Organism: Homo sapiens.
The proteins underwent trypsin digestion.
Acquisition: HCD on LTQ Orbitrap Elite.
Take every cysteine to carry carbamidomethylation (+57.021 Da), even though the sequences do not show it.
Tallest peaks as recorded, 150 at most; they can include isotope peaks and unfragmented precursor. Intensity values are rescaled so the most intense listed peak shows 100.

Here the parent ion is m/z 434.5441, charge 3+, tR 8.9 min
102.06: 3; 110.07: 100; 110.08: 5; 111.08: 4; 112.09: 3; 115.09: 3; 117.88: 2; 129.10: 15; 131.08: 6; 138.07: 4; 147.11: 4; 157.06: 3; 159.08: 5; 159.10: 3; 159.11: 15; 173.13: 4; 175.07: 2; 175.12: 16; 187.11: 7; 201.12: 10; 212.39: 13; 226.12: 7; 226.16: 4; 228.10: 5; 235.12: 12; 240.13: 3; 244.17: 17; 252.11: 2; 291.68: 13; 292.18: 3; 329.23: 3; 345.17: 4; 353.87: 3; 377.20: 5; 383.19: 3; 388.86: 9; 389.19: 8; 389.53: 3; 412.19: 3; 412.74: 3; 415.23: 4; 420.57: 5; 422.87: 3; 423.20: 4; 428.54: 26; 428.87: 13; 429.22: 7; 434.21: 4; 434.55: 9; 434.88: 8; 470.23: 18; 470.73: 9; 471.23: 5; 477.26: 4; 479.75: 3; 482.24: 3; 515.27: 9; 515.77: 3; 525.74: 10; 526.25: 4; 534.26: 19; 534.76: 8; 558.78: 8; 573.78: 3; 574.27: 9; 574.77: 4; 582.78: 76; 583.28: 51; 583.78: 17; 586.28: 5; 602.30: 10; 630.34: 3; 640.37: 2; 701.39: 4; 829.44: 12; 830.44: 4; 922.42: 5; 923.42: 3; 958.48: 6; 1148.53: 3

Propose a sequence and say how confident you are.
1. HPQGEQMYRR: 99%

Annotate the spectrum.
102.06 [immonium E]; 110.07 [immonium H]; 111.08 [immonium H iso1]; 112.09 [immonium R-NH3]; 175.12 [y1]; 226.12 [int PQ]; 235.12 [b2]; 345.17 [b3-H2O]; 377.20 [y5(2+)]; 388.86 [y9(3+)]; 389.19 [y9(3+) iso1]; 389.53 [y9(3+) iso2]; 412.19 [int PQGE]; 428.54 [prec-H2O(3+)]; 428.87 [prec-H2O(3+) iso1]; 434.55 [prec(3+)]; 434.88 [prec(3+) iso1]; 470.23 [y7(2+)]; 477.26 [y3-NH3]; 525.74 [y8-NH3(2+)]; 526.25 [y8-NH3(2+) iso1]; 534.26 [y8(2+)]; 534.76 [y8(2+) iso1]; 573.78 [y9-H2O(2+)]; 574.27 [y9-NH3(2+)]; 574.77 [y9-NH3(2+) iso1]; 582.78 [y9(2+)]; 583.28 [y9(2+) iso1]; 583.78 [y9(2+) iso2]; 922.42 [y7-NH3]; 923.42 [y7-NH3 iso1]